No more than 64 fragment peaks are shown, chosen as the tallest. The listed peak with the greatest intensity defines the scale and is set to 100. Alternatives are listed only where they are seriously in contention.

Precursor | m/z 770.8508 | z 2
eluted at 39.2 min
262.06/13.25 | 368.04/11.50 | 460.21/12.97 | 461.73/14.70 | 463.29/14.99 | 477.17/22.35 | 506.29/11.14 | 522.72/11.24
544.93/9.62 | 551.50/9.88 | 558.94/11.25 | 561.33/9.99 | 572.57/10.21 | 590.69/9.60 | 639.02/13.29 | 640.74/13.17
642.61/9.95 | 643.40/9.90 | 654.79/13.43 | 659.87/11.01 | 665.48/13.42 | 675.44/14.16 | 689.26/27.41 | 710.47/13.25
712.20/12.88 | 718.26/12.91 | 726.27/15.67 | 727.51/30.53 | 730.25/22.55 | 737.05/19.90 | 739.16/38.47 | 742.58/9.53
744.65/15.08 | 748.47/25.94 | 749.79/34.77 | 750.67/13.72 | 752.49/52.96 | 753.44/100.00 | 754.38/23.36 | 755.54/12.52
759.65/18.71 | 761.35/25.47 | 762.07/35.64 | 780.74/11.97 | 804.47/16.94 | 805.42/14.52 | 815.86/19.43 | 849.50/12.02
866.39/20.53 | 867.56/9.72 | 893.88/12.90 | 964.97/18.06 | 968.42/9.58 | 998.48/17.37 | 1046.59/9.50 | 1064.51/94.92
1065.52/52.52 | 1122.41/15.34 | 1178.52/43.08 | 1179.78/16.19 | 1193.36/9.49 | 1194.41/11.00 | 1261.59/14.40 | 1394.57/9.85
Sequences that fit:
1. M[+15.9949]NTNPYENVDLSK	99%
Backbone bonds with an ion: 8 of 12; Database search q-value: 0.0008; Organism: Sus scrofa; Observed mass: 1539.687 Da; Order taken from the database: M1-N2, P5-Y6, V9-D10, L11-S12
Matched peaks: y(5) = 561.33 | y(6) = 675.44 | y(7) = 804.47 | y(9) = 1064.51 | y(10) = 1178.52 | b(2) = 262.06 | b(4) = 477.17 | b(7) = 866.39 | b(10) = 1194.41 | b(12) = 1394.57 | y(9)-H2O = 1046.59 | y(11)-H2O = 1261.59 | b(4)-NH3 = 460.21 | p-H2O++ = 762.07 | b(7) iso1 = 867.56 | y(9) iso1 = 1065.52

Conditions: Peptides were generated by digestion with trypsin. Recorded with CID fragmentation (instrument: LTQ Orbitrap Velos). The fragment scans are low resolution (about ±0.5 m/z).